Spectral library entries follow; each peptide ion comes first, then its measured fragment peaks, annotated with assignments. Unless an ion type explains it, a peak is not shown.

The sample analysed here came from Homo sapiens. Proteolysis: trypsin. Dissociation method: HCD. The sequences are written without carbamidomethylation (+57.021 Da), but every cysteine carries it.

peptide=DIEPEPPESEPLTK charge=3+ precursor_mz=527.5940
-----
1) 129.10, 66 (y1-H2O)
2) 130.09, 27 (y1-NH3)
3) 147.11, 69 (y1)
4) 183.15, 19 (int PL-CO)
5) 195.11, 57 (int PP)
6) 197.13, 56 (int LT-H2O)
7) 199.11, 126 (int EP-CO)
8) 201.12, 999 (a2)
9) 209.09, 67 (int EP-H2O)
10) 211.14, 47 (int PL)
11) 215.14, 13 (int LT)
12) 227.10, 317 (int EP)
13) 229.12, 229 (b2)
14) 248.16, 112 (y2)
15) 312.19, 43 (int PLT)
16) 314.13, 16 (int PES)
17) 324.15, 186 (int PEP)
18) 358.16, 72 (b3)
19) 411.19, 13 (int PPES)
20) 440.28, 18 (y4-H2O)
21) 441.74, 22 (y8-H2O(2+))
22) 450.74, 140 (y8(2+))
23) 455.21, 27 (b4)
24) 458.30, 324 (y4)
25) 490.26, 25 (y9-H2O(2+))
26) 499.26, 376 (y9(2+))
27) 540.23, 56 (int PPESE)
28) 584.25, 20 (b5)
29) 674.37, 134 (y6)
30) 785.40, 49 (y7-H2O)
31) 803.41, 80 (y7)
32) 900.47, 163 (y8)
33) 997.53, 85 (y9)
-----
Reliability: very strong

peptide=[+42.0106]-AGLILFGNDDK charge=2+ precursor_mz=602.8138
-----
1) 120.08, 466 (imm F)
2) 129.10, 249 (y1-H2O)
3) 147.11, 130 (y1)
4) 256.16, 559 (a3)
5) 262.14, 137 (y2)
6) 284.16, 999 (b3)
7) 377.17, 77 (y3)
8) 397.24, 305 (b4)
9) 548.23, 446 (y5)
10) 695.30, 566 (y6)
11) 808.38, 436 (y7)
12) 921.47, 114 (y8)
-----
Reliability: very strong